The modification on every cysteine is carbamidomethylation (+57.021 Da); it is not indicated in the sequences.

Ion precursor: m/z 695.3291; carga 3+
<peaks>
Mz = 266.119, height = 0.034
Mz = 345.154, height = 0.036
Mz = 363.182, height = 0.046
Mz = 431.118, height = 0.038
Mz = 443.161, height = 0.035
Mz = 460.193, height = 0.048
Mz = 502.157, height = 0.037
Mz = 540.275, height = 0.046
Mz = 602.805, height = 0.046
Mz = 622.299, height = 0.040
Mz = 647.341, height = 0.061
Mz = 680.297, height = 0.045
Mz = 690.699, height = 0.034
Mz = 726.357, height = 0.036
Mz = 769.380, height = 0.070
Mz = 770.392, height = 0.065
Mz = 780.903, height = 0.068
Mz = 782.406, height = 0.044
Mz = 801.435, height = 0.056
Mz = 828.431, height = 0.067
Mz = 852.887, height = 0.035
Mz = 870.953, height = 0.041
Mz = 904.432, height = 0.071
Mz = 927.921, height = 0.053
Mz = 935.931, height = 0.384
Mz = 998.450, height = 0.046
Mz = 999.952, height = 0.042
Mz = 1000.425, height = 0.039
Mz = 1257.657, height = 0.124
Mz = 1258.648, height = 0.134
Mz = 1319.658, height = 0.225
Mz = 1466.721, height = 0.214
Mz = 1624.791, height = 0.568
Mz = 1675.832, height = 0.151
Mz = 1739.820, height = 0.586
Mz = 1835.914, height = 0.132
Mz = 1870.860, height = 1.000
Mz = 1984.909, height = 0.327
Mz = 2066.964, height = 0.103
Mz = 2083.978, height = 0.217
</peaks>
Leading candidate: VNMDSAFNM(+15.99)TRPVIEGMR
Probability: 99%
Modifications: oxidation on M9 | Formula: C86H142N26O28S3 | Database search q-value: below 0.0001 | From protein: Acetoacetyl-CoA reductase (CCNA_00545, A0A0H3C629) | Taxon: Caulobacter vibrioides | Neutral mass: 2082.965 Da
Assigned peaks: 363.182 -> y3 | 801.435 -> y7 | 1319.658 -> y11 | 1466.721 -> y12 | 769.380 -> y13++ | 1624.791 -> y14 | 1739.820 -> y15 | 1870.860 -> y16 | 935.931 -> y16++ | 1984.909 -> y17 | 345.154 -> b3 | 460.193 -> b4 | 1675.832 -> y15-CH4SO | 443.161 -> b4-NH3 | 852.887 -> b15-NH3++ | 2083.978 -> precursor

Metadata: The specimen is from Caulobacter vibrioides NA1000. Recorded for this sample: strain: NA1000; material: whole cells. Digestion enzyme: trypsin. The mass spectrometer used for acquisition was timsTOF Pro.